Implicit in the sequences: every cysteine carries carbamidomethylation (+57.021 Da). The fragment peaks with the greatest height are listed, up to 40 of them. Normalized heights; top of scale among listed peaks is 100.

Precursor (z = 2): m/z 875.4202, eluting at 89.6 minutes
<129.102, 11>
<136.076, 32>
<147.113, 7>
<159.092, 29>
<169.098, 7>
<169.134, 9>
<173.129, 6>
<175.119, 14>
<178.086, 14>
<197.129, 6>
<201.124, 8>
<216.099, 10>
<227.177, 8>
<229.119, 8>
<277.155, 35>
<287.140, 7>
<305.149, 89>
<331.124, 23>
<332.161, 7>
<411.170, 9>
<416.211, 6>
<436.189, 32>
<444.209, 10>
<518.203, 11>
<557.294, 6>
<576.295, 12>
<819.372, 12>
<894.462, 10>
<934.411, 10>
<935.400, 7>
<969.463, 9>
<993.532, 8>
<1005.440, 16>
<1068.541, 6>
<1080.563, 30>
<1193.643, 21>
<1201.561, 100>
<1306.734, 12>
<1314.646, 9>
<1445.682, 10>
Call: [+42.0106]-YVMLPVADQDQCIR 0.85
Elemental formula: C75H120N20O24S2
Theoretical neutral mass: 1748.8226 Da
Error: +1.9 ppm
Bonds covered: 8 of 13
Order not fixed by the main ion series: Y1-V2, P5-V6, Q9-D10, Q11-I13
Interpreted peaks: y1 175.119, y4 576.295, y6 819.372, y7 934.411, y8 1005.440, y10 1201.561, y11 1314.646, y12 1445.682, b2 305.149, b3 436.189, b2-18 287.140, a1 178.086, a2 277.155, internal PV-28 169.134, internal PV 197.129, imm. Y 136.076

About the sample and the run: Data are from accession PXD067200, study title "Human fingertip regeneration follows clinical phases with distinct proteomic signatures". The sample originates from Homo sapiens. Recorded for this sample: material: wound fluid; clinical group: fingertip amputation wound; treatment: silicone finger cap. The digesting enzyme was trypsin. Mass spectrometer used: Q Exactive HF.